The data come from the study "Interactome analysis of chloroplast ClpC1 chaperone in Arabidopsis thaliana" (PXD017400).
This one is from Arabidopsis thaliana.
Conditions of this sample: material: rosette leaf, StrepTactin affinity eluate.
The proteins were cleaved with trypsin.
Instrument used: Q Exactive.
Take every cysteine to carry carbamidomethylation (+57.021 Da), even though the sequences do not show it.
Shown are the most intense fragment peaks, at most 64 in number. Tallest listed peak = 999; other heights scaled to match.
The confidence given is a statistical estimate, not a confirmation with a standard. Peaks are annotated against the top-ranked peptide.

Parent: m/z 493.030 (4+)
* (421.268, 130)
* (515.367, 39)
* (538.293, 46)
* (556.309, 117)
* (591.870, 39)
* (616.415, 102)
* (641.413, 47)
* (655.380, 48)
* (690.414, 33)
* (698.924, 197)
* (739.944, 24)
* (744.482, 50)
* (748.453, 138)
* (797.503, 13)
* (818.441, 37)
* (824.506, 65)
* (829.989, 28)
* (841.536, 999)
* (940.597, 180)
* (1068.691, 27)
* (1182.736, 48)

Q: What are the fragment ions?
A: 515.367 -> y4, 616.415 -> y5, 744.482 -> y6, 841.536 -> y7, 421.268 -> y7^2, 940.597 -> y8, 1068.691 -> y9, 1182.736 -> y10, 591.870 -> y10^2, 641.413 -> y11^2, 698.924 -> y12^2, 748.453 -> y13^2, 829.989 -> y14^2, 824.506 -> y7-17, 690.414 -> y12-17^2, 739.944 -> y13-17^2

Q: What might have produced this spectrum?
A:
* FYYVDVNKVPQTLVKR	99%

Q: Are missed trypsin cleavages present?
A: Total missed: 2 (after K8 and K15).

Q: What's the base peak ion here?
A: m/z 841.536 represents y7, namely the last 7 residues (PQTLVKR), charge 1+.

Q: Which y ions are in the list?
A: y4, y5, y6, y7, y8, y9, y10, y11, y12, y13 and y14.

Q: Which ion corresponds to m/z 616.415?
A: For m/z 616.415, the assignment is y5: the last 5 residues (TLVKR), charge 1+.